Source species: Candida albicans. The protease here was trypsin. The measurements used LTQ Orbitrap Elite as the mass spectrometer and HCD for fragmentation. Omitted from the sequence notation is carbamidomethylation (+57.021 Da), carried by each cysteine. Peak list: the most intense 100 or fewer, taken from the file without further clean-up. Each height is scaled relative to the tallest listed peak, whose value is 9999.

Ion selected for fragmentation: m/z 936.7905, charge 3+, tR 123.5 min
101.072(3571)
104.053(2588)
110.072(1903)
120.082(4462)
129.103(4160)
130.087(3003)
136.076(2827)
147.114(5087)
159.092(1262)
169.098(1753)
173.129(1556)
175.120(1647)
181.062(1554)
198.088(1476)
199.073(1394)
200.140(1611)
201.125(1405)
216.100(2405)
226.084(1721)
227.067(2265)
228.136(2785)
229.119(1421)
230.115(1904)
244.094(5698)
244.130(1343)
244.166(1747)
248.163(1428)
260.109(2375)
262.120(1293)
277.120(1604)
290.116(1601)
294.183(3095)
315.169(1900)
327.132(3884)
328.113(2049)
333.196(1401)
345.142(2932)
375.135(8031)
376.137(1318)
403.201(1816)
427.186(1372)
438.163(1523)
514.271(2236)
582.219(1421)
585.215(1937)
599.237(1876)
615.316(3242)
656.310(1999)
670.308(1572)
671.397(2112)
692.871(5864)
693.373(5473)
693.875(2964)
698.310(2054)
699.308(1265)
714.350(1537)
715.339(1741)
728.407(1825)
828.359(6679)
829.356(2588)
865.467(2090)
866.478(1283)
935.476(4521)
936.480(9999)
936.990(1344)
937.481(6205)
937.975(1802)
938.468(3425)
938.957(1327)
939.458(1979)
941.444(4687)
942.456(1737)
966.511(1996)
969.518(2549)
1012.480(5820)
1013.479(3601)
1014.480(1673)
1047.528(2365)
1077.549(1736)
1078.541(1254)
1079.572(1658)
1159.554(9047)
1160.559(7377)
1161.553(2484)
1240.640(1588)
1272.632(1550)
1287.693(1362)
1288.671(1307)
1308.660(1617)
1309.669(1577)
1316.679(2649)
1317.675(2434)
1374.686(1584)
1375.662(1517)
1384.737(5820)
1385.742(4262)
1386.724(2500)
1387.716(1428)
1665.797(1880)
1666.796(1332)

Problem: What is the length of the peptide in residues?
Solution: 25 residues.

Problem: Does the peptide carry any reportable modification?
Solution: No, nothing to report.

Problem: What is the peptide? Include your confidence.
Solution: QDTQSGVSLNLNNENDLTHLTGYFK
Est. probability: 0.99
Alternatives: none

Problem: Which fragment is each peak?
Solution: 101.07 -> a1, 110.07 -> Imm-H, 120.08 -> Imm-F, 129.10 -> y1-H2O, 130.09 -> y1-NH3, 136.08 -> Imm-Y, 147.11 -> y1, 173.13 -> internal SL-CO, 200.14 -> internal LN-CO, 201.13 -> internal SL, 216.10 -> a2, 226.08 -> b2-H2O, 227.07 -> b2-NH3, 228.14 -> internal LN, 229.12 -> internal DL, 230.12 -> internal TQ, 244.09 -> b2, 244.13 -> internal SGV, 294.18 -> y2, 315.17 -> internal SLN, 327.13 -> b3-H2O, 328.11 -> b3-NH3, 345.14 -> b3, 514.27 -> y4, 599.24 -> b6-H2O, 615.32 -> y5, 698.31 -> b7-H2O, 699.31 -> b7-H2O 13C, 728.41 -> y6, 865.47 -> y7, 938.47 -> y16-NH3++, 966.51 -> y8, 1012.48 -> b10-H2O, 1013.48 -> b10-H2O 13C, 1014.48 -> b10-H2O 13C2, 1308.66 -> y11, 1309.67 -> y11 13C, 1665.80 -> y14, 1666.80 -> y14 13C
Probable co-eluting peptide: VDGTDNIFALGDCTFTK [z=2] - 248.16 -> y2, 656.31 -> y5, 828.36 -> y7, 941.44 -> y8, 1159.55 -> y10, 1272.63 -> y11